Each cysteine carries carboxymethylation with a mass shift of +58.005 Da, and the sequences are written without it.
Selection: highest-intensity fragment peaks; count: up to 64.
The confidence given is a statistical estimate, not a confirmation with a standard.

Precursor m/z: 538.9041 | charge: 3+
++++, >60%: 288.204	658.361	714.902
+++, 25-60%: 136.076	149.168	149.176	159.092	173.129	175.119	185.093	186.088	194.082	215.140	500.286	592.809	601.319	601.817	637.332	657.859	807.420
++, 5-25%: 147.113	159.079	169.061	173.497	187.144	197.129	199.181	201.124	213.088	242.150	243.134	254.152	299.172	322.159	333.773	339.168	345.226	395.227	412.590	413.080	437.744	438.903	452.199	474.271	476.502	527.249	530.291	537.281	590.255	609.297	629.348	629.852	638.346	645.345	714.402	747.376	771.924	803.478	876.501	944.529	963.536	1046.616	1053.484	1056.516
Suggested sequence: DPWYDWDHPDLR 0.99
Chemical formula: C75H95N19O22; Theoretical neutral mass: 1613.6899 Da; Mass error: +0.3 ppm; Matched intensity: 23%; Bond coverage: 5 of 11; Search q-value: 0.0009; Precursor neutral mass: 1613.690 Da; Residues whose order the peaks leave open: D1-P2, W3-Y4, D5-H8, P9-D10
Fragment assignments: 136.076 immonium Y; 159.092 immonium W; 175.119 y1; 185.093 a2; 213.088 b2; 288.204 y2; 500.286 y4; 527.249 y8²⁺; 1053.484 y8

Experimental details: Taxonomy: Sus scrofa. The digest was prepared with trypsin. The mass spectrometer was Orbitrap Fusion.